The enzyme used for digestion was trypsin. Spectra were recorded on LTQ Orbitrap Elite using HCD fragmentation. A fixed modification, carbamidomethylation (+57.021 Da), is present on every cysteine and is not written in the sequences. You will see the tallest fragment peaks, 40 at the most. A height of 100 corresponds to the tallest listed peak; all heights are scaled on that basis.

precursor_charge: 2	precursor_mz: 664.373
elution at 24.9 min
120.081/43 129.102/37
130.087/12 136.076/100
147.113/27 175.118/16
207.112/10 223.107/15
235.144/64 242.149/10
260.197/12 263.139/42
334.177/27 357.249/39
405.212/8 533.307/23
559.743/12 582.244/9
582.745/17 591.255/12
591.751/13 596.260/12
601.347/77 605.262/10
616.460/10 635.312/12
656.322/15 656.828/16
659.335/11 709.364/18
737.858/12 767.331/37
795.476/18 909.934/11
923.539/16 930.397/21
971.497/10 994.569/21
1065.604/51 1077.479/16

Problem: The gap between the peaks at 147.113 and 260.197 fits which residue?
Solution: The spacing of 113.084 matches leucine or isoleucine (L/I), whose residue mass is 113.084.

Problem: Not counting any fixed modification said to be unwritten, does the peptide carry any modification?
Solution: No, nothing to report.

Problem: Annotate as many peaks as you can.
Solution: 147.113 is y(1) +K | 260.197 is y(2) +L | 357.249 is y(3) +P | 795.476 is y(7) | 923.539 is y(8) +Q | 994.569 is y(9) +A | 1065.604 is y(10) +A | 533.307 is y(10)²⁺ | 263.139 is b(2) +VY | 334.177 is b(3) +A | 405.212 is b(4) +A | 971.497 is b(9) | 129.102 is y(1)-H2O | 130.087 is y(1)-NH3 | 235.144 is a(2) | 136.076 is imm. Y

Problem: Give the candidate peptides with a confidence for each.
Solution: VYAAQSTHLPLK
Confidence in the match: 0.99

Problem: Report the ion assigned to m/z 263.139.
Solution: The ion observed at m/z 263.139 is b(2). It represents the first 2 residues (VY), charge 1+.

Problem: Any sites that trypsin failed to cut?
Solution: Missed sites: 0.